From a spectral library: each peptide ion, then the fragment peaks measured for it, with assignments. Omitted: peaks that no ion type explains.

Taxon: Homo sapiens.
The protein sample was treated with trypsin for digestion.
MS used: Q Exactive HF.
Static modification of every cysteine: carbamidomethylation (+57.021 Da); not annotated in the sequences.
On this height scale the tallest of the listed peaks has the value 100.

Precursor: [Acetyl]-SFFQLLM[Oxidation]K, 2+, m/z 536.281
mz[147.112]=33 = y1
mz[230.150]=34 = y2-CH4SO
mz[259.109]=79 = b2-H2O
mz[277.116]=21 = b2
mz[294.149]=100 = y2
mz[407.233]=38 = y3
mz[424.186]=15 = b3
mz[456.313]=36 = y4-CH4SO
mz[520.317]=41 = y4
mz[584.373]=26 = y5-CH4SO
mz[631.348]=40 = y5-NH3
mz[648.371]=30 = y5
mz[795.430]=24 = y6
Confidence: high, 99%

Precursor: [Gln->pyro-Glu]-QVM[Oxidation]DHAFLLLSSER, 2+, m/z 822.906
mz[175.119]=48 = y1
mz[183.112]=25 = a2
mz[391.193]=13 = y3
mz[478.226]=35 = y4
mz[546.229]=41 = b5-CH4SO
mz[586.823]=15 = y10^2+
mz[591.304]=38 = y5
mz[610.237]=43 = b5
mz[617.269]=32 = b6-CH4SO
mz[681.256]=20 = b6
mz[704.396]=41 = y6
mz[790.902]=75 = precursor-CH4SO^2+
mz[814.401]=9 = precursor-NH3^2+
mz[817.485]=54 = y7
mz[828.322]=18 = b7
mz[941.409]=16 = b8
mz[964.555]=100 = y8
mz[1035.587]=87 = y9
mz[1054.505]=9 = b9
mz[1172.636]=13 = y10
Confidence: high, 99%

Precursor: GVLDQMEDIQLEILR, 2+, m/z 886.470
mz[157.097]=37 = b2
mz[157.109]=5 = y1-H2O
mz[175.120]=34 = y1
mz[229.119]=21 = internal LD
mz[242.150]=7 = internal IQ
mz[261.090]=3 = internal ME
mz[270.184]=18 = b3
mz[271.177]=6 = y2-NH3
mz[288.202]=24 = y2
mz[328.190]=4 = internal VLD
mz[357.179]=30 = internal LDQ
mz[385.209]=13 = b4
mz[401.284]=28 = y3
mz[496.244]=4 = b5-NH3
mz[504.180]=5 = internal DQME
mz[513.269]=6 = b5
mz[530.336]=28 = y4
mz[643.421]=35 = y5
mz[685.359]=11 = y11-H2O^2+
mz[754.442]=11 = y6-NH3
mz[771.477]=48 = y6
mz[884.564]=57 = y7
mz[999.594]=56 = y8
mz[1110.603]=8 = y9-H2O
mz[1128.620]=100 = y9
mz[1259.655]=75 = y10
mz[1370.724]=19 = y11-NH3
mz[1502.773]=28 = y12
Confidence: high, 99%

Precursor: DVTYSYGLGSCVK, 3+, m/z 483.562
mz[147.112]=26 = y1
mz[187.108]=100 = a2
mz[215.101]=33 = b2
mz[246.180]=13 = y2
mz[298.141]=11 = b3-H2O
mz[433.208]=11 = y8-H2O^2+
mz[493.244]=15 = y4
mz[550.268]=80 = y5
mz[720.366]=28 = y7
mz[970.463]=16 = y9
Confidence: high, 99%

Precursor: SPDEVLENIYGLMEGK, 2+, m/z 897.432
mz[147.112]=28 = y1
mz[157.097]=30 = a2
mz[185.094]=36 = b2
mz[204.135]=41 = y2
mz[282.109]=19 = b3-H2O
mz[300.117]=81 = b3
mz[315.165]=30 = y3-H2O
mz[342.128]=52 = internal PDE
mz[357.178]=13 = internal LEN
mz[411.151]=15 = b4-H2O
mz[429.163]=100 = b4
mz[441.195]=16 = internal PDEV
mz[464.220]=54 = y4
mz[528.229]=37 = b5
mz[623.304]=14 = b6-H2O
mz[634.323]=59 = y6
mz[641.306]=16 = b6
mz[797.392]=64 = y7
mz[1007.475]=16 = y9-NH3
mz[1024.507]=30 = y9
mz[1153.563]=42 = y10
mz[1266.635]=38 = y11
Confidence: high, 99%